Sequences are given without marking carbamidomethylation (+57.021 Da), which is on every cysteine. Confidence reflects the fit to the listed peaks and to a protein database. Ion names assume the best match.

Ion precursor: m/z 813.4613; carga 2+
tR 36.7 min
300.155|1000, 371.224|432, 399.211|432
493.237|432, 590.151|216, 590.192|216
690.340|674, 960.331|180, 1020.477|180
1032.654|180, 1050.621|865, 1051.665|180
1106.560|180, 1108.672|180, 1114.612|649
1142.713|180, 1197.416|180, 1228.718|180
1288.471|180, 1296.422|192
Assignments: 690.340 -> y6, 1114.612 -> y10, 300.155 -> b3, 1050.621 -> y10-CH4SO
Assignment: AIDVIPLLTPAVM[+15.9949]EK
Estimated confidence: about even

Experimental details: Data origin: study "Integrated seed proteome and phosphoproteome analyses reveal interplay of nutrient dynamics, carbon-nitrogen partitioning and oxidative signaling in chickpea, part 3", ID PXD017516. The origin of the sample is Cicer arietinum. Phenol extraction with methanolic ammonium acetate precipitation, TFE-based in-solution trypsin digestion, TiO2 phosphopeptide enrichment; LC-MS/MS on TripleTOF 6600. Conditions of this sample: material: seed; extract: TiO2 phosphopeptide enrichment. Proteolysis was carried out with trypsin. Measurements were performed with TripleTOF 6600 as the instrument.